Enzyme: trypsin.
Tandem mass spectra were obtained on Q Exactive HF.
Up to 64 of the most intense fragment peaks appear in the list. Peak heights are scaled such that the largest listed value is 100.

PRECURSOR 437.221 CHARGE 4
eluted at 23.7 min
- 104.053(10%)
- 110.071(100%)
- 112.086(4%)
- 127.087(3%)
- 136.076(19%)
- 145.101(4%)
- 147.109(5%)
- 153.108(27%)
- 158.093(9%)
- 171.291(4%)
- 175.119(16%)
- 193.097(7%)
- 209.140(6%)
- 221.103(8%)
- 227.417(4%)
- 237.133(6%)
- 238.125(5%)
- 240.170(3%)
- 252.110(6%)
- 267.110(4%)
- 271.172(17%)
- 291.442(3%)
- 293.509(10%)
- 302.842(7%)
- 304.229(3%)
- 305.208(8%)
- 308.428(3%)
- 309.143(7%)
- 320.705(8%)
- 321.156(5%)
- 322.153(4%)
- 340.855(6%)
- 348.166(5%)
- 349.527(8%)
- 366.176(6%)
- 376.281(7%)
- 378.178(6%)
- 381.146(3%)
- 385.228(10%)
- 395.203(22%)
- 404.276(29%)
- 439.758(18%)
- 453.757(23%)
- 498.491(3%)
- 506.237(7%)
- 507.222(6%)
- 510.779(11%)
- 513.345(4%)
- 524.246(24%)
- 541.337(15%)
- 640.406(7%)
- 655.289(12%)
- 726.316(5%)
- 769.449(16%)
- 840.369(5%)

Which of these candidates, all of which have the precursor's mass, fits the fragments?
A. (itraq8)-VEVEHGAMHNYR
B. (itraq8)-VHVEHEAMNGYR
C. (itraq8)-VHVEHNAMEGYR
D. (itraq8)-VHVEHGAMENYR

Final answer: C, (itraq8)-VHVEHNAMEGYR. Matched fragment ions of the b and y series: 2 for A, 12 for B, 17 for C and 11 for D.

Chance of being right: 0.99
Ions assigned: 175.119 is y1, 395.203 is y3, 524.246 is y4, 655.289 is y5, 726.316 is y6, 840.369 is y7, 404.276 is b1, 541.337 is b2, 271.172 is b2++, 640.406 is b3, 320.705 is b3++, 769.449 is b4, 385.228 is b4++, 453.757 is b5++, 302.842 is b5+++, 510.779 is b6++, 340.855 is b6+++, 158.093 is y1-NH3, 321.156 is y2-NH3, 378.178 is y3-NH3, 506.237 is y4-H2O, 507.222 is y4-NH3, 376.281 is a1, 513.345 is a2, 209.140 is HV-CO internal, 237.133 is HV internal, 252.110 is HN internal, 267.110 is EH internal, 348.166 is HVE-H2O internal, 366.176 is HVE internal, 104.053 is M immonium, 110.071 is H immonium, 112.086 is R-NH3 immonium, 136.076 is Y immonium